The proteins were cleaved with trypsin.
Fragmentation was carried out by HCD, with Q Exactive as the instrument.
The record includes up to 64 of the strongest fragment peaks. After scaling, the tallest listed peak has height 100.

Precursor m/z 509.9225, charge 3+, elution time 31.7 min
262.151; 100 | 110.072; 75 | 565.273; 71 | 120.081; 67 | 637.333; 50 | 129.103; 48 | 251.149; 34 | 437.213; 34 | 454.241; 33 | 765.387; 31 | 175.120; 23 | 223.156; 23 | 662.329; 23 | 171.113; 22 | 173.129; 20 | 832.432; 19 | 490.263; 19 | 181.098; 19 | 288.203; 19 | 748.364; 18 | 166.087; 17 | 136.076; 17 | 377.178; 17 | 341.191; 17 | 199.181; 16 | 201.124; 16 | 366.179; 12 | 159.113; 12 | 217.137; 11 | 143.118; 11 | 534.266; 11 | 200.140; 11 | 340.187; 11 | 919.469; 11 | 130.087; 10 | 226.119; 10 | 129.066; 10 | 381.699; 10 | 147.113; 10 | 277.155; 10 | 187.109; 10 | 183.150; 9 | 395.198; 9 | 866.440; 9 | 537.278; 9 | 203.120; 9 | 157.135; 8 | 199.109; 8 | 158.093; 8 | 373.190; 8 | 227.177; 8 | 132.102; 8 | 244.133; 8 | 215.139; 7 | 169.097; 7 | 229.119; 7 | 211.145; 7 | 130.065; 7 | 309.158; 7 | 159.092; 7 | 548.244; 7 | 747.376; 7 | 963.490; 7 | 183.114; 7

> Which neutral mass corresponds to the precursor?
Multiplying (m/z − 1.00728) by 3 gives a neutral mass of 1526.746 Da.

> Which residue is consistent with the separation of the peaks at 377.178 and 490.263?
The interval measures 113.085 and matches leucine or isoleucine (L/I), residue mass 113.084.

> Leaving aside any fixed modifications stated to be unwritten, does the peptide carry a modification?
No, none to report.

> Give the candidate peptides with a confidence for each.
HLDAQPTQFLDSR (99%)

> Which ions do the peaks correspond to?
imm. H: 110.07
imm. F: 120.08
y1-NH3: 158.09
int PT-CO: 171.11
y1: 175.12
int PT-H2O: 181.10
int PT: 199.11
int LD-CO: 201.12
a2: 223.16
int QP: 226.12
int LD: 229.12
b2: 251.15
y2: 262.15
b3: 366.18
b7-H2O 2+: 373.19
y3: 377.18
b4: 437.21
y4: 490.26
y9-H2O 2+: 537.28
b5-NH3: 548.24
b5: 565.27
y5: 637.33
b6: 662.33
y6-H2O: 747.38
y6-NH3: 748.36
y6: 765.39
y7: 866.44
y8: 963.49

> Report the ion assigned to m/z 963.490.
The peak at m/z 963.490 comes from y8, that is, the last 8 residues (PTQFLDSR), charge 1+.